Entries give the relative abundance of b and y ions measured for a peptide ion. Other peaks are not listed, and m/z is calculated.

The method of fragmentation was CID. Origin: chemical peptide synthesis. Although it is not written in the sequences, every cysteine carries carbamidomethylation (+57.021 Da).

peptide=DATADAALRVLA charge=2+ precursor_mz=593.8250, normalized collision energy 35
549.301 : 100 = b11(2+)
984.511 : 56 = b10
492.759 : 39 = b10(2+)
885.442 : 23 = b9
571.393 : 22 = y5
443.225 : 18 = b9(2+)
536.311 : 13 = y11(2+)
458.309 : 12 = y4
203.139 : 9 = y2
302.207 : 6 = y3
474.183 : 6 = b5
729.341 : 6 = b8
500.793 : 5 = y10(2+)
545.220 : 5 = b6
642.430 : 4 = y6
828.494 : 4 = y8
616.257 : 3 = b7
713.467 : 3 = y7
288.119 : 2 = b3
899.531 : 2 = y9
1000.579 : 2 = y10
357.237 : 1 = y7(2+)
414.751 : 1 = y8(2+)

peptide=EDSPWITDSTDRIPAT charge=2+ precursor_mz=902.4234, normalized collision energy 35
1516.691 : 100 = b13
1076.522 : 40 = y10
842.894 : 36 = b15(2+)
736.873 : 24 = y13(2+)
288.155 : 21 = y3
728.325 : 13 = b6
975.474 : 13 = y9
780.389 : 12 = y14(2+)
1189.606 : 11 = y11
860.447 : 10 = y8
758.849 : 9 = b13(2+)
807.376 : 9 = b14(2+)
829.373 : 8 = b7
1403.607 : 7 = b12
557.341 : 5 = y5
672.367 : 4 = y6
773.415 : 4 = y7
401.239 : 3 = y4
615.241 : 3 = b5
702.307 : 3 = b12(2+)
944.400 : 3 = b8
1247.506 : 3 = b11
595.307 : 2 = y11(2+)
1375.685 : 2 = y12
1472.738 : 2 = y13
1031.432 : 1 = b9

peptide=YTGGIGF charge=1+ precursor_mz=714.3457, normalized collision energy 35
492.245 : 100 = b5
549.267 : 30 = b6
450.235 : 23 = y5
379.161 : 12 = b4
336.192 : 6 = y3
551.282 : 6 = y6
393.213 : 4 = y4
223.108 : 3 = y2
265.118 : 3 = b2
322.140 : 2 = b3

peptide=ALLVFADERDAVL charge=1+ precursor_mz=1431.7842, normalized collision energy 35
702.378 : 100 = y6
1130.584 : 72 = b10
1300.690 : 40 = b12
573.336 : 21 = y5
1015.557 : 17 = b9
1201.621 : 17 = b11
817.405 : 6 = y7
1035.510 : 5 = y9
1134.579 : 5 = y10
1247.663 : 5 = y11
888.442 : 3 = y8
859.456 : 2 = b8
544.349 : 1 = b5
615.386 : 1 = b6
1360.747 : 1 = y12